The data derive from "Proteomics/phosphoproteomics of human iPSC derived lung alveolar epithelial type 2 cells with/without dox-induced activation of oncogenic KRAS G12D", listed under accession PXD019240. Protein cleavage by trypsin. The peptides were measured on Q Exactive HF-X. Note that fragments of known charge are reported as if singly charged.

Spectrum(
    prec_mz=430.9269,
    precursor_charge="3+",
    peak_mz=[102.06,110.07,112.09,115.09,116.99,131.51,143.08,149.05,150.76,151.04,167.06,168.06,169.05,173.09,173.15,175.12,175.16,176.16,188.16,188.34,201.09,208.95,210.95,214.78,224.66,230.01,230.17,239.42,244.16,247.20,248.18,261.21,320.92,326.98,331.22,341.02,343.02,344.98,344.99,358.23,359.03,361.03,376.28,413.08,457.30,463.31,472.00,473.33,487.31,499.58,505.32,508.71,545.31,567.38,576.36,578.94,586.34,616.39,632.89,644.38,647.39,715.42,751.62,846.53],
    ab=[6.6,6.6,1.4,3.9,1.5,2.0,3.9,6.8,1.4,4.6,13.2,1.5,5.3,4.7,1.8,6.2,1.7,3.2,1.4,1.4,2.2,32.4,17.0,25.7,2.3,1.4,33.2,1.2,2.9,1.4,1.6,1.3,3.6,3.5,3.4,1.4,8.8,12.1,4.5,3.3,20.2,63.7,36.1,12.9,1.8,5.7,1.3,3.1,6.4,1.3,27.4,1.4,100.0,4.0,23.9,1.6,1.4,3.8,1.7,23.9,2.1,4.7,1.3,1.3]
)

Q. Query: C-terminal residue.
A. Lysine, symbol K.

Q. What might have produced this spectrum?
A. [+229.1629]-TVDVAAEK[+229.1629]
Conf.: firm, 99%

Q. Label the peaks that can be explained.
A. 102.06 E immonium, 230.17 tag ion, 244.16 y2-H2O++, 331.22 b1, 376.28 y1, 487.31 y2-H2O, 505.32 y2, 545.31 b3, 576.36 y3, 616.39 a4, 644.38 b4, 647.39 y4, 715.42 b5

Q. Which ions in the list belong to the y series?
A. y1, y2, y3 and y4.

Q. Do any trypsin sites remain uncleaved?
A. Zero.

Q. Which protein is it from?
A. SAP domain-containing ribonucleoprotein (SARNP, P82979), residues 81 to 88.

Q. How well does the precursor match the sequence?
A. With a calculated m/z of 430.9272, the error comes to -0.6 ppm.